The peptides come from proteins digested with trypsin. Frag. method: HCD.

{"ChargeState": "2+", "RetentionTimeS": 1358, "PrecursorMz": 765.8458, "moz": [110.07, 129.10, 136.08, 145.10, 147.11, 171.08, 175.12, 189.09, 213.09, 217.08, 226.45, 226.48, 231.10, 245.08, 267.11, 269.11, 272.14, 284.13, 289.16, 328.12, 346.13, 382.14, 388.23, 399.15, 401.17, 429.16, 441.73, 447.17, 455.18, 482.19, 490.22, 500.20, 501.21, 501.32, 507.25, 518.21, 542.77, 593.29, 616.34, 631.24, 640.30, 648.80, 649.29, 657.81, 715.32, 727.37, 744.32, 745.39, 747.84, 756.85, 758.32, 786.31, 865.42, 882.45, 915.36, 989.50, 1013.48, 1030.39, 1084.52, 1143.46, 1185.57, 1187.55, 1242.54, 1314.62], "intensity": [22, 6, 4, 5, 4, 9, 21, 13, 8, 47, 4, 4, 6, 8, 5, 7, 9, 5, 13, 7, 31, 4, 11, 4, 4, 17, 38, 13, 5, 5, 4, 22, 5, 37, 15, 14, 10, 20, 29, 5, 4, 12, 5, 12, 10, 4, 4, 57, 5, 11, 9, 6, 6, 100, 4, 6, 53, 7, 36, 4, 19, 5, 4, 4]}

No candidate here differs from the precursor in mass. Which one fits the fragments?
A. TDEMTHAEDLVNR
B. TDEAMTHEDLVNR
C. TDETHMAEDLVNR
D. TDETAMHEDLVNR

Pick D, TDETAMHEDLVNR.

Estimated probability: 0.99
Labelled peaks: y1 (175.12), y2 (289.16), y3 (388.23), y4 (501.32), y5 (616.34), y6 (745.39), y7 (882.45), y7++ (441.73), y8 (1013.48), y8++ (507.25), y9 (1084.52), y9++ (542.77), y10 (1185.57), y10++ (593.29), y11 (1314.62), y11++ (657.81), y12++ (715.32), b2 (217.08), b3 (346.13), b4 (447.17), b5 (518.21), b7 (786.31), b8 (915.36), b9 (1030.39), b10 (1143.46), b11 (1242.54), y2-NH3 (272.14), y6-H2O (727.37), y7-NH3 (865.42), y11-H2O++ (648.80), y11-NH3++ (649.29), b3-H2O (328.12), b4-H2O (429.16), b5-H2O (500.20), b6-H2O (631.24), a2 (189.09), a5 (490.22), prec-H2O++ (756.85), internal-ET-H2O (213.09), internal-ET (231.10), internal-DE (245.08), internal-HE (267.11), internal-MH (269.11), internal-HED (382.14), imm. H (110.07)